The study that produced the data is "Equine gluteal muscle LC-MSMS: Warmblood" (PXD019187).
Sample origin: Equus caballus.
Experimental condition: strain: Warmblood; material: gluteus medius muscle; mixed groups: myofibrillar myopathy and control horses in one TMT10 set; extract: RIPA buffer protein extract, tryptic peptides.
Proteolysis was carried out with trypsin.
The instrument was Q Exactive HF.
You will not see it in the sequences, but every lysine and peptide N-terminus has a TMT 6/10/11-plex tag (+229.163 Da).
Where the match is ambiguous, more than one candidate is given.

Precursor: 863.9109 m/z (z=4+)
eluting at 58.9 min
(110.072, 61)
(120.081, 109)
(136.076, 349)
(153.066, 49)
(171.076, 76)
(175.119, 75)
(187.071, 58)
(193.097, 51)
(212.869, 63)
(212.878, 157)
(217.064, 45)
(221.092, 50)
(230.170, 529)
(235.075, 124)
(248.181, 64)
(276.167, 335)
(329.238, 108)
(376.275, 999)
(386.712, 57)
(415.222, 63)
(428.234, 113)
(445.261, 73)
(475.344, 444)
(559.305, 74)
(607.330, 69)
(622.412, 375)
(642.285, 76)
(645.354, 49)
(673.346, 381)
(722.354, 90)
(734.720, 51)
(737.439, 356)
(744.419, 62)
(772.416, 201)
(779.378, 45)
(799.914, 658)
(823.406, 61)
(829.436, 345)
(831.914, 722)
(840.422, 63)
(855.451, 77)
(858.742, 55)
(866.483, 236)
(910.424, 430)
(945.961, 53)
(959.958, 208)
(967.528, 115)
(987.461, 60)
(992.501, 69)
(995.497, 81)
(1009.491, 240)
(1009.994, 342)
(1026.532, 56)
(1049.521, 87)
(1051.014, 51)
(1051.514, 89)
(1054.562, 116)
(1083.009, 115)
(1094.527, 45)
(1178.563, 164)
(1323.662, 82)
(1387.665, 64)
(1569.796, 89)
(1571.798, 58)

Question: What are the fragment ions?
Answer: 120.081 immonium F, 136.076 immonium Y, 187.071 int GE, 193.097 int GY-CO, 217.064 int M[+15.9949]S-H2O, 221.092 int GY, 230.170 tag ion, 235.075 int M[+15.9949]S, 376.275 y1, 428.234 b2-NH3, 445.261 b2, 475.344 y2, 559.305 b4, 622.412 y3, 642.285 int PSDRAD, 645.354 a5, 673.346 b5, 737.439 y4, 744.419 a6, 772.416 b6, 829.436 b7, 866.483 y5, 910.424 b16²⁺, 959.958 b17²⁺, 967.528 y6, 992.501 b8, 1009.491 b18²⁺, 1009.994 b18²⁺ 13C, 1049.521 b9, 1054.562 y7, 1083.009 b19²⁺, 1178.563 b10, 1569.796 y12-CH4SO

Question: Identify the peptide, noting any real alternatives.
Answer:
1. SQGGNVGYGEPSDRADVVM[+15.9949]SM[+15.9949]STEDFVK (very strong, 98%)

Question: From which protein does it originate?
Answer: Hydroxysteroid dehydrogenase-like protein 2 (HSDL2, A0A3Q2HJX2), residues 360 to 387; number of other genes with the same peptide: 1.

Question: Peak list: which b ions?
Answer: b2, b4, b5, b6, b7, b8, b9, b10, b16, b17, b18 and b19.

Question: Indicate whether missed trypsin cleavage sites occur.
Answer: 1 missed, following R14.